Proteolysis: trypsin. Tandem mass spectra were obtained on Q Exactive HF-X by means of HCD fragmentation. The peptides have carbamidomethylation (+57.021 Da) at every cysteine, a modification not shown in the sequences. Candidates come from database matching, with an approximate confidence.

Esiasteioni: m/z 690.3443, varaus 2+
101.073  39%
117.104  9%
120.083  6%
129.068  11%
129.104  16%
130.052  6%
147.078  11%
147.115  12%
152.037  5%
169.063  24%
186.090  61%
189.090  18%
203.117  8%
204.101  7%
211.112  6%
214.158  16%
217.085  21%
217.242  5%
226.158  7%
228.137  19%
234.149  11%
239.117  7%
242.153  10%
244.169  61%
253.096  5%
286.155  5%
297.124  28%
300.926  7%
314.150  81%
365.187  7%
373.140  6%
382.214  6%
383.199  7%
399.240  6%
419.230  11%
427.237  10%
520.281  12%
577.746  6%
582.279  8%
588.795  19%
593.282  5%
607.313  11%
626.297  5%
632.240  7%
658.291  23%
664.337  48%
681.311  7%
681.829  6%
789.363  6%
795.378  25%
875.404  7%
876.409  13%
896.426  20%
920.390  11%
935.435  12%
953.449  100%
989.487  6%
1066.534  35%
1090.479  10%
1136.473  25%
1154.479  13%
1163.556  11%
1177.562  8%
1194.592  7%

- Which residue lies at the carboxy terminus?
  Lysine (K).

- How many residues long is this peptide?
  A total of 14 residues.

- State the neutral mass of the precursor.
  Multiplying (m/z − 1.00728) by 2 gives a neutral mass of 1378.674 Da.

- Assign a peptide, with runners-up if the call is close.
  1. GQQIGTMGSTGQSK: very high

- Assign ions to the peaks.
  imm. Q 101.073; y1-H2O 129.104; y1 147.115; b2-NH3 169.063; b2 186.090; internal ST 189.090; internal QI-CO 214.158; y2 234.149; internal QI 242.153; a3 286.155; b3-NH3 297.124; b3 314.150; a4 399.240; y4 419.230; b4 427.237; y5 520.281; y12-H2O^2 588.795; y6 607.313; y7 664.337; precursor-NH3^2 681.829; y8 795.378; y9 896.426; y10-H2O 935.435; y10 953.449; y11 1066.534; y12-NH3 1177.562; y12 1194.592

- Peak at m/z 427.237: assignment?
  At m/z 427.237: b4, corresponding to the first 4 residues (GQQI), charge 1+.

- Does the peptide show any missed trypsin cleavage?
  No missed sites.

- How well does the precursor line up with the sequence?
  Against the calculated m/z of 690.3328, the error is +16.6 ppm.

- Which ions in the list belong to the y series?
  y1, y2, y4, y5, y6, y7, y8, y9, y10, y11 and y12.